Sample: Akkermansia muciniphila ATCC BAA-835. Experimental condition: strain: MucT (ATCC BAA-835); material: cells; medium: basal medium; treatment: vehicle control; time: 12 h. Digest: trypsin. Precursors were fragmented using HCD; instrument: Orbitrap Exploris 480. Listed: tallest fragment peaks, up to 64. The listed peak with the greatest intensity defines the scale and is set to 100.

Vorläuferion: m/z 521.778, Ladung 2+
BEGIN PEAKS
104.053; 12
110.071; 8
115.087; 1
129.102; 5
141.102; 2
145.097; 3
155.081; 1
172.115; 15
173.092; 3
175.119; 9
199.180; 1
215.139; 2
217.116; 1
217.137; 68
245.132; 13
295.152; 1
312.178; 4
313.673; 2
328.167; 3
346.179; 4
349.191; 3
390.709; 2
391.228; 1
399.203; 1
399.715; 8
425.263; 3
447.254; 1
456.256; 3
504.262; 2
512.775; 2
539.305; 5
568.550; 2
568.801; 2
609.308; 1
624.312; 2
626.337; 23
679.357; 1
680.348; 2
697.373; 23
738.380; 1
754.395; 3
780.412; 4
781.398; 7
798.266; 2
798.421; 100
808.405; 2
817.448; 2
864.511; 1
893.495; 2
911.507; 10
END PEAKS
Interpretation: MITASNLHR [confident]
Elemental formula: C43H75N15O13S; Calculated mass: 1041.5389 Da; Explained intensity: 88%; Bond coverage: 8 of 8; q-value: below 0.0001; Protein match: ABC transporter related (Amuc_0403, B2UNC9); Position in protein: 1-9; Organism: Akkermansia muciniphila; Observed mass: 1041.541 Da; Residues the ladder does not order: none
Explained peaks: 175.119: y1 | 312.178: y2 | 425.263: y3 | 539.305: y4 | 626.337: y5 | 313.673: y5++ | 697.373: y6 | 349.191: y6++ | 798.421: y7 | 399.715: y7++ | 911.507: y8 | 456.256: y8++ | 245.132: b2 | 346.179: b3 | 295.152: y2-NH3 | 609.308: y5-NH3 | 679.357: y6-H2O | 680.348: y6-NH3 | 780.412: y7-H2O | 781.398: y7-NH3 | 390.709: y7-H2O++ | 893.495: y8-H2O | 447.254: y8-H2O++ | 328.167: b3-H2O | 399.203: b4-H2O | 217.137: a2 | 512.775: parent-H2O++ | 145.097: int TA-CO | 155.081: int TA-H2O | 173.092: int TA | 215.139: int IT | 104.053: imm(M) | 110.071: imm(H)